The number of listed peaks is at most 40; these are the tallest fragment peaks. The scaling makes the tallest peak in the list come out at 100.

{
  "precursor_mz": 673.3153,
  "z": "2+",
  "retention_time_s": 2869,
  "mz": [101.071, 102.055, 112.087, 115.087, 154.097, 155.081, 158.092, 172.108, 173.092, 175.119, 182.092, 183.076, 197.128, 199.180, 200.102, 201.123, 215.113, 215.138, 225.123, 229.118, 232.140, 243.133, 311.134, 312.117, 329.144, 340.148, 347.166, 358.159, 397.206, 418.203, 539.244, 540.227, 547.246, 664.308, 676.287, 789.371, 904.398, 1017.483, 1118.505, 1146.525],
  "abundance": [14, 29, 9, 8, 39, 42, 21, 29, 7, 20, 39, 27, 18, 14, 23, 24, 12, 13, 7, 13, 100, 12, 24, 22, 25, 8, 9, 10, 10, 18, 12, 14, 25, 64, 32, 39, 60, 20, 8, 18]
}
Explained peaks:
175.119,y1 +R
232.140,y2 +G
347.166,y3 +N[Deamidated]
418.203,y4 +A
547.246,y5 +E
676.287,y6 +E
789.371,y7 +L
904.398,y8 +D
1017.483,y9 +I
1146.525,y10 +E
200.102,b2 +QA
329.144,b3 +E
158.092,y1-NH3
215.113,y2-NH3
182.092,b2-H2O
183.076,b2-NH3
311.134,b3-H2O
312.117,b3-NH3
539.244,b5-H2O
540.227,b5-NH3
101.071,a1
172.108,a2
664.308,precursor-H2O++
201.123,int(ID-CO)
215.138,int(EI-CO)
225.123,int(EI-H2O)
229.118,int(ID)
243.133,int(EI)
340.148,int(EID-H2O)
358.159,int(EID)
102.055,immonium E
112.087,immonium R-NH3
Ranked matches:
- QAEIDLEEAN[Deamidated]GR [99%]
Modifications: deamidation on N10
Theoretical neutral mass: 1344.6157 Da
Matched intensity: 84%
Cleavages seen: 10 of 11
Precursor neutral mass: 1344.616 Da
Order not shown by the fragments: Q1-A2

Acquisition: Sampled organism(s): Brugia malayi. The study maps N-linked glycosylation sites across the proteome of the filarial parasite Brugia malayi at three host stages: adult female worms, adult male worms and microfilariae. Tryptic peptides were deglycosylated with PNGase F in 18O water, either without enrichment (total) or after Fbs1-GYR enrichment of N-glycopeptides. Each stage sample was a pooled lysate analysed in technical triplicate. Sample details: material: microfilariae; time: microfilariae; treatment: PNGase F deglycosylation in 18O water; extract: total tryptic peptides (no enrichment). Proteolytic enzyme: trypsin. Peptides were fragmented with HCD and the spectra were recorded on Q Exactive.